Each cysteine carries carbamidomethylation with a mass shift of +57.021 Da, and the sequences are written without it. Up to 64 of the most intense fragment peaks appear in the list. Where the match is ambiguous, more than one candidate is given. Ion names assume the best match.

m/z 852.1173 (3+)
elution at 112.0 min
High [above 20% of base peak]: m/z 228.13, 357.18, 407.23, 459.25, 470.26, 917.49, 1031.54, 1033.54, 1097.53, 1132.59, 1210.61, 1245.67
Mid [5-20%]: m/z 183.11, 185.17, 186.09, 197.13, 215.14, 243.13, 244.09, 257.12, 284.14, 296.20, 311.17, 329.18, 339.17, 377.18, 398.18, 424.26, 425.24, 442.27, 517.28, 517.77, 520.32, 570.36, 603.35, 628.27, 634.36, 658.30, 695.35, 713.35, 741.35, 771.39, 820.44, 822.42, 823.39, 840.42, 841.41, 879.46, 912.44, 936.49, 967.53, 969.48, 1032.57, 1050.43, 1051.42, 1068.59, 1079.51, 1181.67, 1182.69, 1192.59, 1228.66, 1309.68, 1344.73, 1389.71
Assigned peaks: 407.23 y3 +M[+15.9949]IK | 520.32 y4 +I | 634.36 y5 +N | 820.44 y6 +W | 917.49 y7 +P | 459.25 y7++ | 1031.54 y8 +N | 1132.59 y9 +T | 1245.67 y10 +L | 1344.73 y11 +V | 228.13 b3 +GGL | 357.18 b4 +E | 470.26 b5 +L | 713.35 b8 +GDA | 841.41 b10 +GA | 912.44 b11 +A | 1097.53 b13 +GQ | 1210.61 b14 +L | 1309.68 b15 +V | 570.36 y5-CH4SO | 967.53 y8-CH4SO | 1068.59 y9-CH4SO | 1181.67 y10-CH4SO | 339.17 b4-H2O | 823.39 b10-H2O | 1079.51 b13-H2O | 1192.59 b14-H2O | 329.18 a4 | 442.27 a5 | 186.09 internal-GQ | 197.13 internal-LT-H2O | 215.14 internal-LT | 243.13 internal-LE | 244.09 internal-GDA | 257.12 internal-AGQ | 284.14 internal-PW | 398.18 internal-NPW | 658.30 internal-PWNIM[+15.9949] | 771.39 internal-PWNIM[+15.9949]I
Plausible peptides:
- GGLELGDAGAAGQLVLTNPWNIM[+15.9949]IK (99%)
Chemical formula: C113H184N30O35S; Mass error: +1.5 ppm; Share of listed intensity explained: 71%; Bonds covered: 16 of 24; Observed mass: 2553.330 Da

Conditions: The sample comes from Homo sapiens. Recorded for this sample: strain: COLO320. Digest: trypsin. Fragmentation technique: HCD.